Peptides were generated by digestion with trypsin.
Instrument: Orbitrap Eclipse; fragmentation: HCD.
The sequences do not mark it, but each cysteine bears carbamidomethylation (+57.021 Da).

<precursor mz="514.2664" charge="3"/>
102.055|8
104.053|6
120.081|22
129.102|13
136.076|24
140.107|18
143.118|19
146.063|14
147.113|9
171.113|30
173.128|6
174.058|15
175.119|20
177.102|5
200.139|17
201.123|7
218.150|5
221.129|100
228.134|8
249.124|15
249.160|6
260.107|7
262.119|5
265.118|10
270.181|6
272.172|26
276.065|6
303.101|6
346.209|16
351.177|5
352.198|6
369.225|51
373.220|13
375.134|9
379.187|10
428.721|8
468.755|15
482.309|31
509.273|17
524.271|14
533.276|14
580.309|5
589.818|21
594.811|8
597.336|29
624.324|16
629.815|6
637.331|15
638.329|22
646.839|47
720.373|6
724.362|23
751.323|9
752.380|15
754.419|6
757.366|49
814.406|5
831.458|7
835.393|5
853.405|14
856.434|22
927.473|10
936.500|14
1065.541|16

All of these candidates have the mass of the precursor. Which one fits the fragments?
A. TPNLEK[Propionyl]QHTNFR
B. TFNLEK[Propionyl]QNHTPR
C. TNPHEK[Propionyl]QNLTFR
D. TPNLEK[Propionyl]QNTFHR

B
Matched b and y ion counts: 2 for A, 13 for B, 2 for C and 2 for D.

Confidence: highly likely, 90%
Interpreted peaks:
102.055	Imm-E
120.081	Imm-F
175.119	y1
221.129	a2
249.124	b2
272.172	y2
373.220	y3
468.755	y7^2
524.271	y8-H2O^2
533.276	y8^2
589.818	y9^2
624.324	y5
638.329	y10-NH3^2
646.839	y10^2
720.373	y11^2
752.380	y6
936.500	y7
1065.541	y8